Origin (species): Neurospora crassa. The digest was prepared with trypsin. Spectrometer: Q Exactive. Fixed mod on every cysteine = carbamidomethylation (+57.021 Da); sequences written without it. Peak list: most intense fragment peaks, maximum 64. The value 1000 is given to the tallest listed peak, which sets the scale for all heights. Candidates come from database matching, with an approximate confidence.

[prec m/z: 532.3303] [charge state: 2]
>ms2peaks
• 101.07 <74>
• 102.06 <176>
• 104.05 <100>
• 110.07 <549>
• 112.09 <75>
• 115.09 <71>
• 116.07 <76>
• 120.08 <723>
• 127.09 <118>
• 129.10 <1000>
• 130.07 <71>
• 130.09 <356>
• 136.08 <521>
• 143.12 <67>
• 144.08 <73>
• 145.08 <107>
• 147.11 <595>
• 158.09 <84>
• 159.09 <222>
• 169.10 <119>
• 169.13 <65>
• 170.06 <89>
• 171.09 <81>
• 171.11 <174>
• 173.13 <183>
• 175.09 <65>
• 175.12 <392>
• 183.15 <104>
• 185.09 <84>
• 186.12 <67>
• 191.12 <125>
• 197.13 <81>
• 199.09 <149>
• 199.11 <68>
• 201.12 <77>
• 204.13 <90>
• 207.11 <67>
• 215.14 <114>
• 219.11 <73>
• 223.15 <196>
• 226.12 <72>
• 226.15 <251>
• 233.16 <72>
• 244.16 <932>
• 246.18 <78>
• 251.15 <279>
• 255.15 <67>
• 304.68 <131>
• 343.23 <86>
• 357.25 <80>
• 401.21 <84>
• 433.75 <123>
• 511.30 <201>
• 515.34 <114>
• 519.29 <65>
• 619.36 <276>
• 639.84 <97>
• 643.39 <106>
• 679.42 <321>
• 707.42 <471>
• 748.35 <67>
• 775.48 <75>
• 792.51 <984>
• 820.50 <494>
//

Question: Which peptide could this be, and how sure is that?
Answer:
- RPSLGPVLPK (0.90)

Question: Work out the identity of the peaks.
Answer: y1 = 147.11, y2 = 244.16, y3 = 357.25, b5 = 511.30, b6 2+ = 304.68, b7 = 707.42, b8 = 820.50, y1-H2O = 129.10, y1-NH3 = 130.09, y2-H2O = 226.15, a7 = 679.42, a8 = 792.51, imm. R-NH3 = 112.09

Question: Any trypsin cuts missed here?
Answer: No site was missed.

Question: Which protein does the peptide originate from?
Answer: Rho-GTPase-activating protein 8 (NCU09537, Q7S2C4), residues 765 to 774.

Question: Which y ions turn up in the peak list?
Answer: y1, y2 and y3.

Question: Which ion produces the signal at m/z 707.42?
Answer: The annotation at m/z 707.42 is b7, which stands for the first 7 residues (RPSLGPV), charge 1+.